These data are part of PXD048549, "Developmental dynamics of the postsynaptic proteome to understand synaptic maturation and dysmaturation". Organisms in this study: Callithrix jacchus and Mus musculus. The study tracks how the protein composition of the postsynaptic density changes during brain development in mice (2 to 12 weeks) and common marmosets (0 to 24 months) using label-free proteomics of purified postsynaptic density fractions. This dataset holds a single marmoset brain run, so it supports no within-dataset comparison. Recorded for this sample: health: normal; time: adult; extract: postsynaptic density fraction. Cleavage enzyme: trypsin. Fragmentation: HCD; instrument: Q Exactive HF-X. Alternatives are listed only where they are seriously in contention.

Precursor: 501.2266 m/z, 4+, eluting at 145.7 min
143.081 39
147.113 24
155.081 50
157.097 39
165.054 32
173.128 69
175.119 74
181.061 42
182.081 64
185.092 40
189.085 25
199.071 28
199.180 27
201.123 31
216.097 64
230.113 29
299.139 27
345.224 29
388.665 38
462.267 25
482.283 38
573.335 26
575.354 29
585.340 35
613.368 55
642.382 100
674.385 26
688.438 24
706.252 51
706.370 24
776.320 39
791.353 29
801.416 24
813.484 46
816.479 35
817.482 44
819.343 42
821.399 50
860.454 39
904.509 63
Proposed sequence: SQPGLC(cm)N(deam)MYKDSHHAVR
Conf.: 0.75
Measured neutral mass: 2000.877 Da
Fragment matches:
175.119: y1
216.097: b2
821.399: y7
482.283: y4
345.224: y3
199.071: b2-NH3
706.370: y6